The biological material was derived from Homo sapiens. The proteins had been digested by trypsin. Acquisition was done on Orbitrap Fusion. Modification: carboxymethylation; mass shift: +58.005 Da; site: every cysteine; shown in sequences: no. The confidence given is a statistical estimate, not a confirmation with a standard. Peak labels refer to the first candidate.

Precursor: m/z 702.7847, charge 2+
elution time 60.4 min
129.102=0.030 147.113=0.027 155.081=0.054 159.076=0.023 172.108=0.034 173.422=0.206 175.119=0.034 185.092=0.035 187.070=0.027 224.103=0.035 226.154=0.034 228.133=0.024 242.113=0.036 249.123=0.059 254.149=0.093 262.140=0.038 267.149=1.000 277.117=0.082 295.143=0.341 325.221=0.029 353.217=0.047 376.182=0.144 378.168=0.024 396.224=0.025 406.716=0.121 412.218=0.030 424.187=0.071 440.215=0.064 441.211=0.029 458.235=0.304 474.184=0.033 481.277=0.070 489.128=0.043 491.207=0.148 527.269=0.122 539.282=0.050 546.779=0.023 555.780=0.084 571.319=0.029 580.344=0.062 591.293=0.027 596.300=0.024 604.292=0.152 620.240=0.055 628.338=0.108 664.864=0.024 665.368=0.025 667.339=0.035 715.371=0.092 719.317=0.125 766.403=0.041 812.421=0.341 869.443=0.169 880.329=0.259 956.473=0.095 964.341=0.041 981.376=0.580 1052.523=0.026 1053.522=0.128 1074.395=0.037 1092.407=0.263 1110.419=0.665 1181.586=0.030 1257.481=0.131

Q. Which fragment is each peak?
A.
y1-H2O 129.102
y1 147.113
int(FE-CO) 249.123
y2 262.140
a2 267.149
int(FE) 277.117
b2 295.143
y3 376.182
b3 424.187
y4-NH3 474.184
y4 491.207
y5 604.292
y10-H2O^2+ 620.240
y6 719.317
y7 880.329
y8-NH3 964.341
y8 981.376
y9-H2O 1092.407
y9 1110.419
y10 1257.481

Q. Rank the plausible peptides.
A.
- FFETCDLDNDK: confident
Probable second peptide in the scan: GEPGVVGAVGTAGPSGPSGLPGER/3 at m/z 702.36, with y1 175.119, b2 187.070, b5 440.215, y4 458.235, b6 539.282, y5 571.319, b7 596.300, y6 628.338, b8 667.339, y7 715.371, b9 766.403, y8 812.421, y9 869.443, y10 956.473, y11 1053.522, y13 1181.586